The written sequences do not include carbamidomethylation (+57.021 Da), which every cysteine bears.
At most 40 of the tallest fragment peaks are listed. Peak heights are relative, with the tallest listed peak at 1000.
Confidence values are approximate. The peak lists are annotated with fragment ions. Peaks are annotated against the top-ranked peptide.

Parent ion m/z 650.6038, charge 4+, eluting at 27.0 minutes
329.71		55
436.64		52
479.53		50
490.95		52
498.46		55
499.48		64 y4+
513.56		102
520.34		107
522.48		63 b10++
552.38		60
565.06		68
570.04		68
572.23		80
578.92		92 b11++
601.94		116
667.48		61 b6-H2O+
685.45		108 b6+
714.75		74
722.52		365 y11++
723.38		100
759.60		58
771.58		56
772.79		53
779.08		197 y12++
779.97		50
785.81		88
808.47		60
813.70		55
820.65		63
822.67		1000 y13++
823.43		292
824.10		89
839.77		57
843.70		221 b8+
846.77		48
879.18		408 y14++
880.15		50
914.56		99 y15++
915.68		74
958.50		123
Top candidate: K[+8.0142]K[+8.0142]DALLSALSIQNYHLECNETK[+8.0142]
Confidence in the match: highly likely
Elemental formula: C93[13C]18H183N25[15N]6O37S | Calculated mass: 2598.3538 Da | Backbone bonds with an ion: 7 of 21 | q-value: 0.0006 | Source protein: Spectrin beta chain, non-erythrocytic 1 (Sptbn1, Q62261) | Position in protein: 947-968 | Protein's organism: Mus musculus | Order taken from the database: K1-L6, Q12-C18, N19-K22

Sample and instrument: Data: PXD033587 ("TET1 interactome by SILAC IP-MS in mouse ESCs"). Biological source: Mus musculus. Sample details: material: embryonic stem cells; silac mix: empty vector IP (light) vs Tet1 FLAG IP (heavy). Protease used: trypsin. For these measurements the instrument was LTQ Orbitrap Velos and fragmentation was done by CID. The fragment scans are low resolution (about ±0.5 m/z).